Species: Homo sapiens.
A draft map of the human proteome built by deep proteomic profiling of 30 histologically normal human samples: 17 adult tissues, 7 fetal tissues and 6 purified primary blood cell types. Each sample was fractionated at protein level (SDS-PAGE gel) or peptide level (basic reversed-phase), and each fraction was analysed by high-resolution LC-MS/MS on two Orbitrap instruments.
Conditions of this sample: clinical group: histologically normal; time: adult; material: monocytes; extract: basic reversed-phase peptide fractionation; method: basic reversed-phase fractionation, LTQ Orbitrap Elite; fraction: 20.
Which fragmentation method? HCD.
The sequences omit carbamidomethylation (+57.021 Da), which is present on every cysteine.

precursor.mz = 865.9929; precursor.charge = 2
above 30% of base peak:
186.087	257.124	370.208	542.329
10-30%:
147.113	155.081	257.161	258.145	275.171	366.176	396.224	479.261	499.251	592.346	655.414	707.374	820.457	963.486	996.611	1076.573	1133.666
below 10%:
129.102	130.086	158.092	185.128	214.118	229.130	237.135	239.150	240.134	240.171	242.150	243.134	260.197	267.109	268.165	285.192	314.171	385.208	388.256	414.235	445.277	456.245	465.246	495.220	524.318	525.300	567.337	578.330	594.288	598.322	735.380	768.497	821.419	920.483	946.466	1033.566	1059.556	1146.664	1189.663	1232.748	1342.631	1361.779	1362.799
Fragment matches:
147.113	y1 +K
275.171	y2 +Q
388.256	y3 +L
445.277	y4 +G
542.329	y5 +P
655.414	y6 +L
768.497	y7 +L
996.611	y9 +EV
1133.666	y10 +H
567.337	y10^2+
1361.779	y12 +EV
186.087	b2 +[Carbamyl]-AA
257.124	b3 +A
370.208	b4 +I
499.251	b5 +E
598.322	b6 +V
735.380	b7 +H
963.486	b9 +EV
1076.573	b10 +L
1189.663	b11 +L
129.102	y1-H2O
130.086	y1-NH3
257.161	y2-H2O
258.145	y2-NH3
525.300	y5-NH3
158.092	a2
229.130	a3
155.081	internal-PG
185.128	internal-AI
237.135	internal-VH
242.150	internal-LQ
243.134	internal-IE
267.109	internal-HE
268.165	internal-LPG
314.171	internal-AIE
366.176	internal-EVH
385.208	internal-AAIE
396.224	internal-PGLQ
465.246	internal-VHEV
479.261	internal-IEVH
495.220	internal-EVHE
Proposed sequence: [Carbamyl]-AAAIEVHEVLLPGLQK - 99%
Mods: carbamylation on the N-terminus; Elemental formula: C78H131N21O23; Theoretical neutral mass: 1729.9727 Da; Explained intensity: 81%; Bond coverage: 13 of 15; From protein: Fumarate hydratase, mitochondrial (FH, P07954); Protein positions: 198-213; Measured neutral mass: 1729.971 Da; Order not shown by the fragments: A1-A2, E8-V9